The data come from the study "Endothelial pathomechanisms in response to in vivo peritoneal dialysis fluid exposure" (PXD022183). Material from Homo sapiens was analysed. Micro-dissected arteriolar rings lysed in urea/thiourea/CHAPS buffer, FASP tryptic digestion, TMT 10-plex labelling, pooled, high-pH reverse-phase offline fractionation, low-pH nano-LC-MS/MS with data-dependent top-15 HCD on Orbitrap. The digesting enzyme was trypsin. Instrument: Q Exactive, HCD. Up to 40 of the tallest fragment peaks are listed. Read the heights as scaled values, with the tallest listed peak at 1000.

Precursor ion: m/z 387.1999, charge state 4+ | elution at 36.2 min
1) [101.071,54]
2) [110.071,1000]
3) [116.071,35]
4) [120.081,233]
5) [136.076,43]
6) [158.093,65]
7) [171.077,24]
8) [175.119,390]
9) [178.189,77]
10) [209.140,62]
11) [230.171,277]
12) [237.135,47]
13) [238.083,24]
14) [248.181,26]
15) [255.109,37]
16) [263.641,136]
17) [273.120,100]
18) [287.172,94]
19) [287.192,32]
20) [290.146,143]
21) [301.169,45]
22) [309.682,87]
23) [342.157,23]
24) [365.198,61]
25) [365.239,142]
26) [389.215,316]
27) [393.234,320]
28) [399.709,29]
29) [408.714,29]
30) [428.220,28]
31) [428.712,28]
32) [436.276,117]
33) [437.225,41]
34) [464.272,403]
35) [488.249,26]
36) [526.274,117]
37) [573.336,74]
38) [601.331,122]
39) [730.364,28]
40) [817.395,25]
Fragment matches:
mz,ion
101.071,Q immonium
110.071,H immonium
120.081,F immonium
136.076,Y immonium
158.093,y1-NH3
175.119,y1
209.140,int(HV-CO)
230.171,tag ion
237.135,int(HV)
263.641,y4^2+
273.120,y2-NH3
290.146,y2
301.169,b3^2+
342.157,int(GFH)
365.198,b4^2+
365.239,a1
389.215,y3
393.234,b1
399.709,b5-H2O^2+
408.714,b5^2+
428.220,b6-H2O^2+
428.712,b6-NH3^2+
436.276,a2
437.225,b6^2+
464.272,b2
526.274,y4
573.336,a3
601.331,b3
730.364,y6
817.395,y7
First choice: (+229.16)-YAHQSGFHVDR
Posterior probability: 0.99
Close rivals: none
Modified residues: a TMT 6/10/11-plex tag on the N-terminus
Theoretical neutral mass: 1544.7687 Da
Mass error: +1.1 ppm
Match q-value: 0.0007
Source protein: Isoleucine--tRNA ligase, cytoplasmic (IARS1, P41252)
Position in protein: 71-81
Organism: Homo sapiens
Order not fixed by the main ion series: none